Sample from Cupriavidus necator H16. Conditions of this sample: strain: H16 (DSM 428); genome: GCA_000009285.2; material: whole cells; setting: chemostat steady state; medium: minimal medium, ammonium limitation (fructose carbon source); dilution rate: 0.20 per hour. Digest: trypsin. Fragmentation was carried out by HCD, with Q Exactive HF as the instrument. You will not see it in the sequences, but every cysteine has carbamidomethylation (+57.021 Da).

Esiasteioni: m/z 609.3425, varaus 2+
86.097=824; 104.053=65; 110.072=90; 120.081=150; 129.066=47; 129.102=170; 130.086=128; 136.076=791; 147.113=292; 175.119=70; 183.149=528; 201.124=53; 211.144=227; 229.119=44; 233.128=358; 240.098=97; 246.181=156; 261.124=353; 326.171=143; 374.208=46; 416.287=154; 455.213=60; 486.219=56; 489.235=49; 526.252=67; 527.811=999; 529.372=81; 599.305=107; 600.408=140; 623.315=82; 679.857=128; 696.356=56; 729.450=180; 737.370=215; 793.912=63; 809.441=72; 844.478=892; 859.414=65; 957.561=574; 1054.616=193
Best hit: YPIDEALGLVK [0.99]
PTMs: none
Calculated monoisotopic mass: 1216.6703 Da
Matched intensity: 85%
Bond coverage: 10 of 10
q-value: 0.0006
Taxon: Cupriavidus necator
Measured neutral mass: 1216.670 Da
Termini: one end was not made by the enzyme
Interpreted peaks: 147.11 y1; 246.18 y2; 416.29 y4; 529.37 y5; 600.41 y6; 729.45 y7; 844.48 y8; 957.56 y9; 1054.62 y10; 527.81 y10²⁺; 261.12 b2; 374.21 b3; 489.24 b4; 859.41 b8; 129.10 y1-H2O; 130.09 y1-NH3; 233.13 a2; 183.15 internal-PI-CO; 201.12 internal-ID-CO; 211.14 internal-PI; 229.12 internal-ID; 326.17 internal-PID; 455.21 internal-PIDE; 526.25 internal-PIDEA; 86.10 Imm-L/I; 136.08 Imm-Y